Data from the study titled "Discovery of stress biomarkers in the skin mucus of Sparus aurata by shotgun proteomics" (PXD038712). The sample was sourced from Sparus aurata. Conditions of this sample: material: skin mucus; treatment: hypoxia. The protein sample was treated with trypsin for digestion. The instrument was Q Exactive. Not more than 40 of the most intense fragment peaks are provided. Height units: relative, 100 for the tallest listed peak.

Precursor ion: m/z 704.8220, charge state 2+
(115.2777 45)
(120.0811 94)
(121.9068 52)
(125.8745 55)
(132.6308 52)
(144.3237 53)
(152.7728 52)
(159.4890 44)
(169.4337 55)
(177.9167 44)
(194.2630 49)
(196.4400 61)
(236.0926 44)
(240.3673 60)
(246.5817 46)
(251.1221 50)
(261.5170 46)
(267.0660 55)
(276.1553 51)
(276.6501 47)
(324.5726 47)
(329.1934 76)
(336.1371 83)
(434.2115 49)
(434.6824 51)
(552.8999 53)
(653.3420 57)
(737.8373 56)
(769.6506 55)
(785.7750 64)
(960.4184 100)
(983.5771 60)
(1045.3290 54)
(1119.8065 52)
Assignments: y3 +GPR 329.1934; y8 960.4184; b3 +MFG 336.1371; a2 251.1221; F immonium 120.0811
Match: MFGIC(cam)VQEDGPR (prob. 90%)
Modified residues: carbamidomethylation on C5
Chemical formula: C59H93N17O19S2
Mass error: +1.4 ppm
Explained intensity: 21%
Protein's organism: Sparus aurata
Neutral mass: 1407.629 Da
Residues whose order the peaks leave open: M1-G3, C5-D9, G10-R12